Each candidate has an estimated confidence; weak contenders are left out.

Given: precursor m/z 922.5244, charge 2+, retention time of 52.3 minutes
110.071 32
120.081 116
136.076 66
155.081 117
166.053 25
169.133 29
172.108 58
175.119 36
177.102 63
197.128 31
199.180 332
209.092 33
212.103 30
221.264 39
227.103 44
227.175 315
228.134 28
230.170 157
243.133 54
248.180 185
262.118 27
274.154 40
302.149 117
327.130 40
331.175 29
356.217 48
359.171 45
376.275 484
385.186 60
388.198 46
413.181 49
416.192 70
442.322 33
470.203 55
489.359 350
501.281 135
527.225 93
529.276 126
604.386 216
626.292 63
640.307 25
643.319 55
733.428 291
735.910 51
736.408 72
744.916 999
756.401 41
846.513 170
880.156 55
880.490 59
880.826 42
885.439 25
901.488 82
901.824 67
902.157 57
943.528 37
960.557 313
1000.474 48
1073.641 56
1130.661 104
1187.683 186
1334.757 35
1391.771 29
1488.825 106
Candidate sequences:
  LLEPGFGGINLEDIK[TMT6plex] [0.99]
Mods: a TMT 6/10/11-plex tag on K15
Elemental formula: C82[13C]4H139N18[15N]O25
Theoretical neutral mass: 1843.0294 Da
Precursor mass error: +2.6 ppm
Explained intensity: 74%
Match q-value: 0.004
What each peak is:
mz,ion
744.916,y(12)++
376.275,y(1)
489.359,y(2)
199.180,a(2)
227.175,b(2)
960.557,y(6)
733.428,y(4)
604.386,y(3)
1187.683,y(9)
846.513,y(5)
230.170,intact tag
529.276,int. PGFGGI
155.081,int. PG
302.149,int. PGF
120.081,imm. F
1488.825,y(12)
1130.661,y(8)
736.408,y(12)-NH3++
416.192,int. PGFGG
1073.641,y(7)
243.133,int. LE
735.910,y(12)-H2O++
356.217,b(3)
359.171,int. PGFG
227.103,int. EP
943.528,y(6)-NH3
1334.757,y(10)
209.092,int. EP-H2O
1391.771,y(11)
228.134,int. IN
262.118,int. GFG

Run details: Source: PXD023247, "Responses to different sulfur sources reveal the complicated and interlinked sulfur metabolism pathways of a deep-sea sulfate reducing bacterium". The sample comes from Oceanidesulfovibrio marinus. Protease used: trypsin. Note that the data were acquired on Q Exactive Plus with HCD fragmentation.